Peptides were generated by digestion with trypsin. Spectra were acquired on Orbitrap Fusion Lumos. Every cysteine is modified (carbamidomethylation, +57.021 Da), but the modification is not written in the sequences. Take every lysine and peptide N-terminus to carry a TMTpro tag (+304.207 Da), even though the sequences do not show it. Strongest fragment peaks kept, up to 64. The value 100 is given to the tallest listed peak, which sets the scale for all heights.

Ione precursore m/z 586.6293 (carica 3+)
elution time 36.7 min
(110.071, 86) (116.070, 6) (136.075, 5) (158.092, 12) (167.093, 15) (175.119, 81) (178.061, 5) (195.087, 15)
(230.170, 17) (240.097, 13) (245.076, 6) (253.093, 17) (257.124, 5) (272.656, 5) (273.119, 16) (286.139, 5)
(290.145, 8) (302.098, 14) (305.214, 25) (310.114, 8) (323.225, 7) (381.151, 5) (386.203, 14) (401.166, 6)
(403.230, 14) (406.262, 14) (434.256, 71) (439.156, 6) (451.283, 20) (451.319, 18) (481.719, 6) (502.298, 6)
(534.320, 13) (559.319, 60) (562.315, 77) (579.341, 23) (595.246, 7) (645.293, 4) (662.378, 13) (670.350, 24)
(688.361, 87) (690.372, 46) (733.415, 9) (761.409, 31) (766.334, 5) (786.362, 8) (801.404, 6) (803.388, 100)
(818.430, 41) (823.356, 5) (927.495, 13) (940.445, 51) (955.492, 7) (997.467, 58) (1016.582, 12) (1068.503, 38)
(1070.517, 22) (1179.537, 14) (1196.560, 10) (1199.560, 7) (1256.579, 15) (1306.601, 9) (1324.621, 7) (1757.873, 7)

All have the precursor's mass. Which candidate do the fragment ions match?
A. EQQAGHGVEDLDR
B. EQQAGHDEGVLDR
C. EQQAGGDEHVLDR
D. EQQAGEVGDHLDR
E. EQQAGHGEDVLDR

B, EQQAGHDEGVLDR. Matched fragment ions of the b and y series: 15 for A, 21 for B, 15 for C, 13 for D and 17 for E.

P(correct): 99%
Peak identities:
110.07: imm H
158.09: y1-NH3
167.09: int GH-CO
175.12: y1
195.09: int GH
245.08: int DE
253.09: int HD
257.12: int QQ
273.12: y2-NH3
286.14: int EGV
290.15: y2
302.10: int DEG
305.21: tag ion
310.11: int GHD
381.15: int AGHD
386.20: y3-NH3
401.17: int DEGV
403.23: y3
406.26: a1
434.26: b1
439.16: int GHDE
502.30: y4
534.32: a2
559.32: y5
562.32: b2
662.38: a3
670.35: y6-H2O
688.36: y6
690.37: b3
733.42: a4
761.41: b4
786.36: y7-NH3
801.40: b5-NH3
803.39: y7
818.43: b5
927.50: a6
940.45: y8
955.49: b6
997.47: y9
1068.50: y10
1070.52: b7
1179.54: y11-NH3
1196.56: y11
1199.56: b8
1256.58: b9
1306.60: y12-H2O
1324.62: y12
1757.87: parent